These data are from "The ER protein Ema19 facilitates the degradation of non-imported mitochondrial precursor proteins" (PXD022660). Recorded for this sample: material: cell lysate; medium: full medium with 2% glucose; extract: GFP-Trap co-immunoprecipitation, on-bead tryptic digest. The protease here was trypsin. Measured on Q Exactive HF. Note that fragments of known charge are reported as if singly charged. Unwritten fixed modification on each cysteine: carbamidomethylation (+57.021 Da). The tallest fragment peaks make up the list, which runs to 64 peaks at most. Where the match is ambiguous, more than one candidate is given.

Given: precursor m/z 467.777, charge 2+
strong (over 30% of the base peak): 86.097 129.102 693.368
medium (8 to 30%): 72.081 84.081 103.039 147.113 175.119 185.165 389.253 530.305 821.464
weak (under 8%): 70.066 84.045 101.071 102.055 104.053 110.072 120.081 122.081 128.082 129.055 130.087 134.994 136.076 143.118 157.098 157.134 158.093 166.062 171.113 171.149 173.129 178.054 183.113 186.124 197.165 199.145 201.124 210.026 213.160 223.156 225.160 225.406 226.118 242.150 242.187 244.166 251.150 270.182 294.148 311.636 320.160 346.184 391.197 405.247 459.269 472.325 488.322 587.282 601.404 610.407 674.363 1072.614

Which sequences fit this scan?
LKYALNGR - confident

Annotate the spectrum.
84.081 = immonium K-NH3, 86.097 = immonium L/I, 136.076 = immonium Y, 158.093 = y1-NH3, 175.119 = y1, 225.160 = b2-NH3, 242.187 = b2, 346.184 = y3, 405.247 = b3, 459.269 = y4, 530.305 = y5, 693.368 = y6, 821.464 = y7

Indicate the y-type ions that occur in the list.
y1, y3, y4, y5, y6 and y7.

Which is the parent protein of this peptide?
Small ribosomal subunit protein eS4B (RPS4B, P0CX36, Saccharomyces cerevisiae), residues 52 to 59.